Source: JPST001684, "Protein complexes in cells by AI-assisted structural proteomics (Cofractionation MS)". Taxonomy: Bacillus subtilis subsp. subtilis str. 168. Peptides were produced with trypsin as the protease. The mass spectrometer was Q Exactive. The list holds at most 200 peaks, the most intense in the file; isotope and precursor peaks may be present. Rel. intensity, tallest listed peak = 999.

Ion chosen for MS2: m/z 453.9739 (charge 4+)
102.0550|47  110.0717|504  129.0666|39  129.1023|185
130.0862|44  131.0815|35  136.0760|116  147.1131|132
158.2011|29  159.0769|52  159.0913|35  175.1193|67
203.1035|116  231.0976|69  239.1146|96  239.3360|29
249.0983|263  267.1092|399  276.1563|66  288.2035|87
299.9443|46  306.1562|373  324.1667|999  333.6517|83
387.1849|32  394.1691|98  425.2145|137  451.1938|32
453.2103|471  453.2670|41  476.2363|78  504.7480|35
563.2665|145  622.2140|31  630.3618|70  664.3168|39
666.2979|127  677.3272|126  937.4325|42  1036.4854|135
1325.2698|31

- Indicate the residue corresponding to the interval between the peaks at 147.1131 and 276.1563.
  A gap of 129.0432 fits glutamate (E), residue mass 129.0426.

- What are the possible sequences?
  QREDHIAGEITSAEEK - very strong

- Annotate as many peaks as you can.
  102.0550	immonium E
110.0717	immonium H
129.1023	y1-H2O
130.0862	y1-NH3
147.1131	y1
203.1035	y3++
276.1563	y2
333.6517	b5++
387.1849	y3-H2O
476.2363	y4
563.2665	y5
664.3168	y6
666.2979	b5
1036.4854	b9

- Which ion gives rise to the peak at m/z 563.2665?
  mz=563.2665; ion=y5; description=the last 5 residues (SAEEK), charge 1+